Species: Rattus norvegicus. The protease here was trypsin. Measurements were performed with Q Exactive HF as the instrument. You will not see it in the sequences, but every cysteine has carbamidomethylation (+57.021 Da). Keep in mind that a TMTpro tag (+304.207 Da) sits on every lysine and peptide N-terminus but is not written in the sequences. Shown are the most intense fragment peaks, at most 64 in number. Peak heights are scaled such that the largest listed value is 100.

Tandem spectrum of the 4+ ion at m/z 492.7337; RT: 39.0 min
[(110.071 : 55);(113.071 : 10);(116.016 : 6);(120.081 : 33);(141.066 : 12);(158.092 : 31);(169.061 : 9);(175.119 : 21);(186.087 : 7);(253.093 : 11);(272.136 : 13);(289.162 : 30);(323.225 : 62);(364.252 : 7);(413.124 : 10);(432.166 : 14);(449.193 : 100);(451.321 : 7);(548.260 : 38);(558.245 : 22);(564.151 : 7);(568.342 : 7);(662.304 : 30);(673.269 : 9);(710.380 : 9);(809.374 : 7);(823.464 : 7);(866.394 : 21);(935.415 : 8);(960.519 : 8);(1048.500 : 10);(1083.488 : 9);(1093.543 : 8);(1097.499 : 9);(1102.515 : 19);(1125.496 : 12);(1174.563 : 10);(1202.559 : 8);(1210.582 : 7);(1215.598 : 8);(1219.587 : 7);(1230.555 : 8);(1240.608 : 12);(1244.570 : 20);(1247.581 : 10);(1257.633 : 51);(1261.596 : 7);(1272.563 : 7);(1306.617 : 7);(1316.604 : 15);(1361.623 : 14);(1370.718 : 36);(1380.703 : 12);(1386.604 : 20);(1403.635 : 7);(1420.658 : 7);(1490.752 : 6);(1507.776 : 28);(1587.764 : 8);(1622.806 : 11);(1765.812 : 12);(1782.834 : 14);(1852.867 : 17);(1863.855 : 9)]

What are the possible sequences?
{"NACDHLSGFNVCNR": "very strong, 99%"}

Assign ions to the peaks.
175.119	y1
289.162	y2
449.193	y3
548.260	y4
662.304	y5
809.374	y6
866.394	y7
1306.617	b9
1420.658	b10
158.092	y1-NH3
272.136	y2-NH3
432.166	y3-NH3
935.415	y8-H2O
1048.500	y9-H2O
1403.635	b10-NH3
253.093	DH internal
413.124	CDH internal
110.071	imm H
120.081	imm F

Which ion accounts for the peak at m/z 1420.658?
At m/z 1420.658 the ion is b10, which denotes the first 10 residues (NACDHLSGFN), charge 1+.

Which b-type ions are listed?
b9 and b10.

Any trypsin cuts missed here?
No site was missed.